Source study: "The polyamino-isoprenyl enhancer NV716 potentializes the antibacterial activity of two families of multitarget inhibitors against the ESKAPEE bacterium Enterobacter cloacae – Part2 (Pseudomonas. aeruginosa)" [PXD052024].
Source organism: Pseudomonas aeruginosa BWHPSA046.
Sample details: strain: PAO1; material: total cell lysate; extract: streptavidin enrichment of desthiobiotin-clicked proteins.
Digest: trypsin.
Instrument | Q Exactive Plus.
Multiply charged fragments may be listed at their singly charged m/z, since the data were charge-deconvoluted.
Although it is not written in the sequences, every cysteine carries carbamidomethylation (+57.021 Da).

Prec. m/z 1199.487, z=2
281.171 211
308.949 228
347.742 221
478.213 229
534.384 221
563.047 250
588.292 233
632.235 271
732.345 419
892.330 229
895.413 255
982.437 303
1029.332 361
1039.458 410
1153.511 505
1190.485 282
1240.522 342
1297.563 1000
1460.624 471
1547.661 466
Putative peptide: GGGGGGYGSGGSSYGSGGGSYGSGGGGGGGR[Methyl]
Est. probability: 0.35
Other candidates: n/a
Peak annotations:
588.29  y8
732.35  y10
895.41  y11
982.44  y12
1039.46  y13
1153.51  y15
1240.52  y16
1297.56  y17
1460.62  y18
1547.66  y19
632.24  b9-H2O
1190.49  precursor-H2O^2